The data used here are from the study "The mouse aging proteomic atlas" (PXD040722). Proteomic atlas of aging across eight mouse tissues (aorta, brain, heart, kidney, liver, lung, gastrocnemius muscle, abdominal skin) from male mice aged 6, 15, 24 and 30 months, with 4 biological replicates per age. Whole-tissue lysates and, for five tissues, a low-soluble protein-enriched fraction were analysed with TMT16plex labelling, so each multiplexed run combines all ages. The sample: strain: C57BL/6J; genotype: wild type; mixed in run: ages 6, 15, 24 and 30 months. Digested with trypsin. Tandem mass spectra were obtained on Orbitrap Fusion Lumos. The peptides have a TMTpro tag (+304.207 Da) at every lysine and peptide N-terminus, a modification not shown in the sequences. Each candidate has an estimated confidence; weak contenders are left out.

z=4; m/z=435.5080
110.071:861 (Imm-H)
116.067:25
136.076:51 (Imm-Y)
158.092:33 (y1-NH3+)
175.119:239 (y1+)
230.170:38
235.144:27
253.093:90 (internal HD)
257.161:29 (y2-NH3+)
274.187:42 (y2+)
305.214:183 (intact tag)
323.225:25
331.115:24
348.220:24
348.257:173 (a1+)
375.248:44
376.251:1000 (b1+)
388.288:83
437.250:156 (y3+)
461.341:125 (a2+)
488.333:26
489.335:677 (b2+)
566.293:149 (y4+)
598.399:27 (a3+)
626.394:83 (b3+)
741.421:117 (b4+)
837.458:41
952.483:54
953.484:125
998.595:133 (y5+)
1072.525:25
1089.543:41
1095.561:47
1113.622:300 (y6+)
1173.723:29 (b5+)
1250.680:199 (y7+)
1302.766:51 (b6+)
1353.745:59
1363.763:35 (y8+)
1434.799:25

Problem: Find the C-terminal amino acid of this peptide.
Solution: That is arginine (R).

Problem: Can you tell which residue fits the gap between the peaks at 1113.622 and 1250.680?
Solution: The step is 137.058; histidine (H) has residue mass 137.059 and matches it.

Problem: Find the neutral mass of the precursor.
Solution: The neutral mass is 1738.003 Da, from (m/z − 1.00728) × 4.

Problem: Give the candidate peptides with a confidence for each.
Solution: AIHDKEYVR
How sure: 0.99
Close rivals: none

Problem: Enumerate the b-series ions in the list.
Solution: b1, b2, b3, b4, b5 and b6.

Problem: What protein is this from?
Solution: Alpha-aminoadipic semialdehyde synthase, mitochondrial (Aass, Q99K67), residues 66 to 74.

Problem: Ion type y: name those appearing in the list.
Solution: y1, y2, y3, y4, y5, y6, y7 and y8.

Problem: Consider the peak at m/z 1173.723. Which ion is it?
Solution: m/z 1173.723: b5+, the first 5 residues (AIHDK), charge 1+.